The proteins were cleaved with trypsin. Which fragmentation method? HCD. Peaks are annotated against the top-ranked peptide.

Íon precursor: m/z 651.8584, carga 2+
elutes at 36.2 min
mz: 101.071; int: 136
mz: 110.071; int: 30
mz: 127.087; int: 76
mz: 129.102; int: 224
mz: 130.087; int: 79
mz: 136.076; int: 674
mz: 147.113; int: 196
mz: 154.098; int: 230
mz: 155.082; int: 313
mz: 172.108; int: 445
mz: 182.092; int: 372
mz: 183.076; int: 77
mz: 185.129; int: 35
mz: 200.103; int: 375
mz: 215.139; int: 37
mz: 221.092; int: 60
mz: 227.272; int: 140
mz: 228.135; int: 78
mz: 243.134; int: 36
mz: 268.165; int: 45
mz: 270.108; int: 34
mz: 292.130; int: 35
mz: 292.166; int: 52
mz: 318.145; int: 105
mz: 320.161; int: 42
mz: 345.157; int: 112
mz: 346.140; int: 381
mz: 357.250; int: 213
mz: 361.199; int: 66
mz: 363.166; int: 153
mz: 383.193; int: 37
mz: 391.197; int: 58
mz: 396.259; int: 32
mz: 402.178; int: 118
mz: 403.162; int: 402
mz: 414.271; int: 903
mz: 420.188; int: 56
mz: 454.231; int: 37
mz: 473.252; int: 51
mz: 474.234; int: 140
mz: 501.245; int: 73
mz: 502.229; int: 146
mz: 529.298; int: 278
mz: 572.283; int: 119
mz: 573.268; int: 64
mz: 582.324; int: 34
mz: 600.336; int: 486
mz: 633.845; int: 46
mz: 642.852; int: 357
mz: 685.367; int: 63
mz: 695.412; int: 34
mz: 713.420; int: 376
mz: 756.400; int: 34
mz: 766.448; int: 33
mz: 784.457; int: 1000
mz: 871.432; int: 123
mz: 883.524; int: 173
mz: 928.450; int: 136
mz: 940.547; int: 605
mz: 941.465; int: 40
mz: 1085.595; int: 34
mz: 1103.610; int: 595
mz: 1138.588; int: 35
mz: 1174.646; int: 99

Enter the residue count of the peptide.
It has 13 residues.

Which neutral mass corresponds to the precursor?
Using (m/z − 1.00728) × 2, the mass is 1301.702 Da.

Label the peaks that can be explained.
147.113 y1 | 357.250 y3 | 414.271 y4 | 529.298 y5 | 600.336 y6 | 713.420 y7 | 784.457 y8 | 883.524 y9 | 940.547 y10 | 1103.610 y11 | 1174.646 y12 | 200.103 b2 | 363.166 b3 | 420.188 b4 | 129.102 y1-18 | 130.087 y1-17 | 396.259 y4-18 | 582.324 y6-18 | 695.412 y7-18 | 766.448 y8-18 | 1085.595 y11-18 | 182.092 b2-18 | 183.076 b2-17 | 345.157 b3-18 | 346.140 b3-17 | 402.178 b4-18 | 403.162 b4-17 | 501.245 b5-18 | 502.229 b5-17 | 572.283 b6-18 | 573.268 b6-17 | 685.367 b7-18 | 756.400 b8-18 | 871.432 b9-18 | 928.450 b10-18 | 1138.588 b12-18 | 101.071 a1 | 172.108 a2 | 642.852 p-18(2+) | 127.087 int GP-28 | 155.082 int GP | 185.129 int AI | 221.092 int YG | 228.135 int GVA | 268.165 int GPL | 270.108 int DGP | 292.130 int AYG | 320.161 int YGV | 383.193 int DGPL | 391.197 int AYGV | 136.076 immonium Y

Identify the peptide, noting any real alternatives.
1. QAYGVAIADGPLK - 0.99

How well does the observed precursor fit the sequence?
Taking 651.8563 as the calculated m/z, the error equals +3.3 ppm.

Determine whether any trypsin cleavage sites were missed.
No.